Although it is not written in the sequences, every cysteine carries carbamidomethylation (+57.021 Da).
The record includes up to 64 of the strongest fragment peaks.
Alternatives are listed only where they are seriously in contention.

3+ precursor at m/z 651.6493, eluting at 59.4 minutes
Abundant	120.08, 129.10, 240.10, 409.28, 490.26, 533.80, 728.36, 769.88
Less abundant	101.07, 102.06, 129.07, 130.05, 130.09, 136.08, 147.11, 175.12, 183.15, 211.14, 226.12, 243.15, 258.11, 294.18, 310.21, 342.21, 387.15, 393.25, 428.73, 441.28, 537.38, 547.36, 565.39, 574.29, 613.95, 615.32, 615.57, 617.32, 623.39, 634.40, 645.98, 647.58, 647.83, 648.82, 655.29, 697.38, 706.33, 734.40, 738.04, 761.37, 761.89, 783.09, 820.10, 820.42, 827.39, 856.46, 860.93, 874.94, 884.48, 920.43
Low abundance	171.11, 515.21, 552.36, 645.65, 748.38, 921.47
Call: IGENKDAMDGW(ox)FRLER, probability 60%; else IGENKDAM(ox)DGWFRLER, probability 10%
The fragments leave the site open.
Neutral mass: 1951.926 Da
Labelled peaks, assuming the first:
490.26,y(7)²⁺
728.36,b(7)
120.08,immonium F
613.95,y(15)³⁺
706.33,y(11)²⁺
920.43,y(15)²⁺
102.06,immonium E
645.98,precursor-NH3³⁺
648.82,y(10)²⁺
827.39,y(13)²⁺
175.12,y(1)
761.37,y(12)-H2O²⁺
171.11,b(2)
645.65,precursor-H2O³⁺

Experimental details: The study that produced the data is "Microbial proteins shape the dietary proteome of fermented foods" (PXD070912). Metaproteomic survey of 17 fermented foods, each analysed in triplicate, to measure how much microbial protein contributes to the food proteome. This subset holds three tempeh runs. Bead-beating lysis in 5% SDS, S-Trap digestion with trypsin, 1 µg peptides on 75 cm PepMap C18 nanoLC, 140 min gradient, Orbitrap Exploris 480 DDA top-15. Experimental condition: material: tempeh; extract: SDS lysate, S-Trap tryptic peptides. Enzyme: trypsin. Data were collected with HCD fragmentation on Orbitrap Exploris 480.